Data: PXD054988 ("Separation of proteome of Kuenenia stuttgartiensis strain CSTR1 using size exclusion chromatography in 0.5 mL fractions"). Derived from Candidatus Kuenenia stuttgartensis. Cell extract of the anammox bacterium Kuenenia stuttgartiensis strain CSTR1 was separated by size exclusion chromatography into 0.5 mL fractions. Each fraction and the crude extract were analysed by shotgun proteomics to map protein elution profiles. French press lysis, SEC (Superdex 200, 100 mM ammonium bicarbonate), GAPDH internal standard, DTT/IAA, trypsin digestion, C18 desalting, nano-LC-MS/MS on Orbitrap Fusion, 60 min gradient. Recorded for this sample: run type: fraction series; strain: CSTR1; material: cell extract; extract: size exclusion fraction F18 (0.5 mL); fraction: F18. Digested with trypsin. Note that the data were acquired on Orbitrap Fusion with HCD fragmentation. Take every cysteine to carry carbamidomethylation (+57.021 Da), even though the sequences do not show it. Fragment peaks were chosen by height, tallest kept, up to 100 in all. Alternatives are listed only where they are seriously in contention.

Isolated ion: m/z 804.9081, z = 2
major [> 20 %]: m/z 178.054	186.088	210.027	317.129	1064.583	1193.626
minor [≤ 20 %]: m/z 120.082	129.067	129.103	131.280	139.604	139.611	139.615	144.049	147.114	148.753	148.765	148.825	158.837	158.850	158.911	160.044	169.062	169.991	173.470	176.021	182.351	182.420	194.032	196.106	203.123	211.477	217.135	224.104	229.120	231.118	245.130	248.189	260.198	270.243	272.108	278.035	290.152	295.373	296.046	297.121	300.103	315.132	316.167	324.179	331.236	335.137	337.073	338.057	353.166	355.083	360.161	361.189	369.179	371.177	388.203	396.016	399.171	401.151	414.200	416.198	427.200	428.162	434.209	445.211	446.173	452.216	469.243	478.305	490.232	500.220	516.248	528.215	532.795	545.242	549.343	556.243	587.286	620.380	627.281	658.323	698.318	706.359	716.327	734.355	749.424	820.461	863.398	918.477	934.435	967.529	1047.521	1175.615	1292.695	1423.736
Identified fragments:
120.082  immonium F
129.103  y1-H2O
147.114  y1
169.062  b2-NH3
186.088  b2
203.123  internal MV-CO
217.135  internal PF-CO
229.120  internal VE
231.118  internal MV
245.130  internal PF
260.198  y2
290.152  internal AAF
300.103  b3-NH3
316.167  internal PFA
317.129  b3
331.236  y3
360.161  internal MVE
361.189  internal AAFA
388.203  a4
399.171  b4-NH3
416.198  b4
445.211  internal EPFA
478.305  y4
516.248  internal PFAEA
528.215  b5-NH3
532.795  y10 2+
545.242  b5
549.343  y5
587.286  internal PFAEAA
620.380  y6
749.424  y7
820.461  y8
967.529  y9
1064.583  y10
1175.615  y11-H2O
1193.626  y11
1292.695  y12
1423.736  y13
What it could be:
1. GQMVEPFAEAAFALK | very high
Explained intensity: 62%
Bond coverage: 13 of 14
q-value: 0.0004
Organism: Kuenenia stuttgartiensis
Observed mass: 1607.802 Da
Stretches of unproven order: G1-Q2